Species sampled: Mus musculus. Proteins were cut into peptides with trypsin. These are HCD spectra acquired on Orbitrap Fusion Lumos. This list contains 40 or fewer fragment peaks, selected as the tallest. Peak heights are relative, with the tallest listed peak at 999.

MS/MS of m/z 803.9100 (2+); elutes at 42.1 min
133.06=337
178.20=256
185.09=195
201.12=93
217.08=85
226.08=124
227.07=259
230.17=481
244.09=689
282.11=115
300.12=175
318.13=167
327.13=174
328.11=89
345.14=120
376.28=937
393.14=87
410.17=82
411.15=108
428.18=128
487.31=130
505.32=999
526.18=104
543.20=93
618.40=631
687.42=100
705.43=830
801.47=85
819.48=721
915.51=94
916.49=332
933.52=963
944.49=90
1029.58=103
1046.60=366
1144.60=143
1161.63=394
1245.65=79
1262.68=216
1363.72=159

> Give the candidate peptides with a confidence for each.
DQTTDLNNSLEK[+229.1629]
ID confidence: secure, 99%

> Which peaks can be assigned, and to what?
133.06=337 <unknown>
178.20=256 <unknown>
185.09=195 <unknown>
201.12=93 <internal SL>
217.08=85 <internal TD>
226.08=124 <b2-H2O>
227.07=259 <b2-NH3>
230.17=481 <whole tag>
244.09=689 <b2>
282.11=115 <unknown>
300.12=175 <internal TTD-H2O>
318.13=167 <internal TTD>
327.13=174 <b3-H2O>
328.11=89 <b3-NH3>
345.14=120 <b3>
376.28=937 <y1>
393.14=87 <unknown>
410.17=82 <unknown>
411.15=108 <unknown>
428.18=128 <b4-H2O>
487.31=130 <y2-H2O>
505.32=999 <y2>
526.18=104 <unknown>
543.20=93 <b5-H2O>
618.40=631 <y3>
687.42=100 <y4-H2O>
705.43=830 <y4>
801.47=85 <y5-H2O>
819.48=721 <y5>
915.51=94 <y6-H2O>
916.49=332 <y6-NH3>
933.52=963 <y6>
944.49=90 <unknown>
1029.58=103 <y7-NH3>
1046.60=366 <y7>
1144.60=143 <y8-NH3>
1161.63=394 <y8>
1245.65=79 <y9-NH3>
1262.68=216 <y9>
1363.72=159 <y10>

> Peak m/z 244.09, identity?
You are looking at b2 at m/z 244.09, which corresponds to the first 2 residues (DQ), charge 1+.

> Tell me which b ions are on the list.
b2 and b3.

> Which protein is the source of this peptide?
Golgb1 protein (Golgb1, B2RWW2), residues 2307 to 2318.